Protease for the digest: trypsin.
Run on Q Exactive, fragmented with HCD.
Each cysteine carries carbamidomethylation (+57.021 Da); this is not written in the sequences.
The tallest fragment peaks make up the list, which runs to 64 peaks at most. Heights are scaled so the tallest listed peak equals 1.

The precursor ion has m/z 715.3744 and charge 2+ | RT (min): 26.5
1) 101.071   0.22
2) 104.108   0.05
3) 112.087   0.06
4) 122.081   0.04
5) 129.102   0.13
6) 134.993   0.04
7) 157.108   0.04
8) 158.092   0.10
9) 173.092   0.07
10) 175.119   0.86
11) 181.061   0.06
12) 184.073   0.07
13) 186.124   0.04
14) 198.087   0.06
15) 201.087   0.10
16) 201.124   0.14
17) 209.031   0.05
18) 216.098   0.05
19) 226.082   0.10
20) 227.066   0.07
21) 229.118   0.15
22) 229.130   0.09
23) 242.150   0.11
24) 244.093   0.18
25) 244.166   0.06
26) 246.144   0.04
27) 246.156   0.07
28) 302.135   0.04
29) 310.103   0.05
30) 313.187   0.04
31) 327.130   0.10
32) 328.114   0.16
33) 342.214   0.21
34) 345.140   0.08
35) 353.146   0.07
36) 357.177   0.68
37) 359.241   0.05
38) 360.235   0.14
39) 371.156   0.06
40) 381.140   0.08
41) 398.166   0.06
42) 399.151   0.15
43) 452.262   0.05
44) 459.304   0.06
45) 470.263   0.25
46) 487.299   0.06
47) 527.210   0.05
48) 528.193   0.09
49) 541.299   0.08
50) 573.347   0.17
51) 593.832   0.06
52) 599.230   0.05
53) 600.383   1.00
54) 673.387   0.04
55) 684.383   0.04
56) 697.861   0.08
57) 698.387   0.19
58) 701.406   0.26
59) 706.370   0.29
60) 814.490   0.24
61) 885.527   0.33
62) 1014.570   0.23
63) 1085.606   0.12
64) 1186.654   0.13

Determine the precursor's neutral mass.
In daltons, 1428.734, from (m/z − 1.00728) × 2.

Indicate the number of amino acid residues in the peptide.
13 residues long.

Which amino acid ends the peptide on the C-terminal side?
Arginine, R.

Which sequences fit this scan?
QDTAEALQNVGKR
Confidence: 0.99

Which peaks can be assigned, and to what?
a1 = 101.071, imm(R-NH3) = 112.087, y1-H2O = 157.108, y1-NH3 = 158.092, internal TA = 173.092, y1 = 175.119, internal GK = 186.124, internal AE = 201.087, a2 = 216.098, b2-H2O = 226.082, b2-NH3 = 227.066, internal LQ = 242.150, b2 = 244.093, internal TAE = 302.135, internal ALQ = 313.187, b3-H2O = 327.130, b3-NH3 = 328.114, b3 = 345.140, y3 = 360.235, b4-H2O = 398.166, b4-NH3 = 399.151, y4 = 459.304, b5-H2O = 527.210, b5-NH3 = 528.193, y5 = 573.347, y11²⁺ = 593.832, b6-NH3 = 599.230, y6-NH3 = 684.383, y6 = 701.406, precursor-H2O²⁺ = 706.370, y7 = 814.490, y8 = 885.527, y9 = 1014.570, y10 = 1085.606, y11 = 1186.654